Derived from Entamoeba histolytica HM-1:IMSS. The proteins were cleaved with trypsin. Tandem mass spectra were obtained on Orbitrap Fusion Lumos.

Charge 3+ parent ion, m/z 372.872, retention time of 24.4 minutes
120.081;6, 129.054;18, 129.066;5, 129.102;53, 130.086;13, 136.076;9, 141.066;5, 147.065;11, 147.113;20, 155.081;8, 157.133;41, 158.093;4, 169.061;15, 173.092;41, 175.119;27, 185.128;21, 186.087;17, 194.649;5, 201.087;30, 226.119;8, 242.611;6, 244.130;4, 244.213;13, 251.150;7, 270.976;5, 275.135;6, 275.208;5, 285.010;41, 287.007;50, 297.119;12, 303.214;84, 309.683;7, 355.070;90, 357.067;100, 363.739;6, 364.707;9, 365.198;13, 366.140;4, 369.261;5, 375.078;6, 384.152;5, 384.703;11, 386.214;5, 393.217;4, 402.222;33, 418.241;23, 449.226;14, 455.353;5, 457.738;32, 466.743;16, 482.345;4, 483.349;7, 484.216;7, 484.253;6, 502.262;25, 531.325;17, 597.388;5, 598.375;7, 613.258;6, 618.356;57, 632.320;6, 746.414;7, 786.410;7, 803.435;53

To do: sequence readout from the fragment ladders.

Precursor neutral mass is 1115.594 Da (m/z 372.872, charge state 3+).

Start at 19.018 (water plus a proton) and follow the y series from the C-terminus:
y1 175.119: +156.101 = R
y2 303.214: +128.095 = K
y3 418.241: +115.027 = D
y4 531.325: +113.084 = L/I
y5 618.356: +87.031 = S
y6 746.414: +128.058 = Q
y7 803.435: +57.021 = G
Subtracting the last y ion from MH+: 313.17 = residues left unassigned

Sequence with mass gaps: [gap 313.17]GQSLDKR. L = Leu or Ile.

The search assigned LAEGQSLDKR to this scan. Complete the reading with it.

313.17: LAE, 313.164 by calculation
Whole peptide: calculated 1115.593 Da, measured 1115.594.

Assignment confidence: 0.99
Fragment ions: a2 (157.133), y1-NH3 (158.093), AE-CO internal (173.092), y1 (175.119), b2 (185.128), GQ internal (186.087), AE internal (201.087), DK internal (244.130), y2 (303.214), y5^2 (309.683), y6-H2O^2 (364.707), y6-NH3^2 (365.198), y7-H2O^2 (393.217), y7^2 (402.222), y3 (418.241), y8-H2O^2 (457.738), y8^2 (466.743), y9^2 (502.262), y4 (531.325), y5 (618.356), y6 (746.414), y7-NH3 (786.410), y7 (803.435)